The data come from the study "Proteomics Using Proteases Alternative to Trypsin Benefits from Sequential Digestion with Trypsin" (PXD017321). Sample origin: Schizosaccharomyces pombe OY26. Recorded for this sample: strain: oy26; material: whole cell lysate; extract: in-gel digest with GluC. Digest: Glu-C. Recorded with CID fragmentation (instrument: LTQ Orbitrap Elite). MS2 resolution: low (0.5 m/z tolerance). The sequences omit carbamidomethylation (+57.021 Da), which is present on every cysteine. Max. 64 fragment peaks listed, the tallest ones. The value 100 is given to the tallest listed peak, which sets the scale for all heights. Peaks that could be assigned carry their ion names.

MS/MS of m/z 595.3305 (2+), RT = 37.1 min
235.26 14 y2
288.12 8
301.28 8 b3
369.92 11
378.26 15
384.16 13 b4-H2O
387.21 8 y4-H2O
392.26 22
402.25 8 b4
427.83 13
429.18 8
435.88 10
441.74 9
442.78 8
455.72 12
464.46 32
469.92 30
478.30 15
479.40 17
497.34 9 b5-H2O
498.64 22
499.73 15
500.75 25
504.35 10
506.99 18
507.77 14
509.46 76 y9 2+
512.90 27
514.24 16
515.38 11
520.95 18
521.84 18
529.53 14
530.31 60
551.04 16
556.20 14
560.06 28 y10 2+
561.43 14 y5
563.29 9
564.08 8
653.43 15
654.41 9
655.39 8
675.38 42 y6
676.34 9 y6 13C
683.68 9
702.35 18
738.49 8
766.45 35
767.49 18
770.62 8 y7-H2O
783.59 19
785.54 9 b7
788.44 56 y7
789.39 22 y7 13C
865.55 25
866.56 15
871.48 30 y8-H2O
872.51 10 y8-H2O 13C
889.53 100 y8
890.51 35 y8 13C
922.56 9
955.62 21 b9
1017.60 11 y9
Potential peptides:
* ATKTLNRGISE | 99%
Modifications: none
Formula: C49H88N16O18
Monoisotopic mass: 1188.6463 Da
Protein: 13 kDa ribonucleoprotein-associated protein (snu13, O74690)
Protein positions: 39-49
Species: Schizosaccharomyces pombe
Neutral mass: 1188.646 Da
Residues the ladder does not order: G8-I9, S10-E11